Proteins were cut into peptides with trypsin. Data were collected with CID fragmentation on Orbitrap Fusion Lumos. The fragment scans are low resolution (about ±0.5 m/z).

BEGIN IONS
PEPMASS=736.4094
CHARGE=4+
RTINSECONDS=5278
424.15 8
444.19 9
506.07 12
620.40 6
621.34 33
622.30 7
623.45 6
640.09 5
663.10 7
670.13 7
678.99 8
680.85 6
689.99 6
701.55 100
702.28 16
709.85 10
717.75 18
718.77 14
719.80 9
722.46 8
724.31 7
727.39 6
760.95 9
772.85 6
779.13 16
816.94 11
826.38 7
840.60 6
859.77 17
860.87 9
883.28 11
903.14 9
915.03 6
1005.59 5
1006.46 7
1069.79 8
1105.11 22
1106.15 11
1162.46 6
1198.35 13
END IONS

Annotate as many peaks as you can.
mz,ion
621.34,y5
670.13,y19^3
779.13,y22^3
816.94,y23^3
859.77,y25^3
883.28,y26^3
424.15,b5
1006.46,b11
1005.59,b20^2
1069.79,b22^2
1105.11,b23^2
622.30,y5 iso1

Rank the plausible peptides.
[-17.0265]-QIAAGALVDLAQHKPEAVVDAGAIPHLVR
Match probability: 99%